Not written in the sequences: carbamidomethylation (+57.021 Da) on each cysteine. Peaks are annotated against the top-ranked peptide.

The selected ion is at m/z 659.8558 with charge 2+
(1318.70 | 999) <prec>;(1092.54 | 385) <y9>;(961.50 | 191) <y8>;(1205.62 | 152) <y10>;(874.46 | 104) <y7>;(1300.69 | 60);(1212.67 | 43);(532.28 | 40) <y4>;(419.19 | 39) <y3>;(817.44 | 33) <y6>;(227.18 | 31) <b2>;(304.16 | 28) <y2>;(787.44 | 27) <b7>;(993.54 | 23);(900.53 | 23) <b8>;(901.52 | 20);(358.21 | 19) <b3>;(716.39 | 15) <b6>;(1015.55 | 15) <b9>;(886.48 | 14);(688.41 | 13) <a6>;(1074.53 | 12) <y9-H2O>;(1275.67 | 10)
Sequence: ILMSGK(+86.04)ALDER
How sure: 90%
Monoisotopic mass: 1317.6962 Da
Precursor error: +0.6 ppm
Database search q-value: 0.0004
Protein's organism: Mus musculus
Precursor neutral mass: 1317.697 Da
Termini: one end was not made by the enzyme
Order not shown by the fragments: E10-R11

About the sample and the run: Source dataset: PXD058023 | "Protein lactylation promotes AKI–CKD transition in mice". The sample was prepared from Mus musculus. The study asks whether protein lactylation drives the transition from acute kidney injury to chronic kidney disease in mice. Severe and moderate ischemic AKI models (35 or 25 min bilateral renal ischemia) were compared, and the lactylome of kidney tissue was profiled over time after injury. Recorded for this sample: material: kidney. The peptides come from proteins digested with trypsin. MS/MS acquired on timsTOF Pro. The software merged each recognised isotope cluster into one peak at charge 1.